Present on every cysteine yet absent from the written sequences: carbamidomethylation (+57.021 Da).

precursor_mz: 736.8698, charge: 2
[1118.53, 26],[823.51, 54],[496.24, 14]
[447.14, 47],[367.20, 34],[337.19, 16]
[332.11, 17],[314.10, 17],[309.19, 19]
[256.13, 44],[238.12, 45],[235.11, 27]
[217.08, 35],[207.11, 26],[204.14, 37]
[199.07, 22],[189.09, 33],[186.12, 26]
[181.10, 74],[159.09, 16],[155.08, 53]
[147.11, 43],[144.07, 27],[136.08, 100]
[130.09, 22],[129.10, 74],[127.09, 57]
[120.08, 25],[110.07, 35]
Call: GPTVSASYTLEYGK (very strong, 99%)
PTMs: none
Formula: C66H101N15O23
Theoretical neutral mass: 1471.7195 Da
Matched intensity: 55%
Bonds covered: 7 of 13
Protein's organism: Equus caballus
Precursor neutral mass: 1471.725 Da
Residues the ladder does not order: G1-P2, S5-L10
Fragment assignments: {"127.09": "a2", "129.10": "y1-H2O", "130.09": "y1-NH3", "136.08": "Y immonium", "147.11": "y1", "155.08": "b2", "186.12": "y2-H2O", "204.14": "y2", "238.12": "b3-H2O", "256.13": "b3", "337.19": "b4-H2O", "367.20": "y3", "496.24": "y4", "1118.53": "y10"}

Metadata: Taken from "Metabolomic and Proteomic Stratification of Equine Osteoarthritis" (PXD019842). The sample under study is from Equus caballus. Recorded for this sample: material: synovial fluid; extract: ProteoMiner depleted. Digest: trypsin. The mass spectrometer used for acquisition was Q Exactive.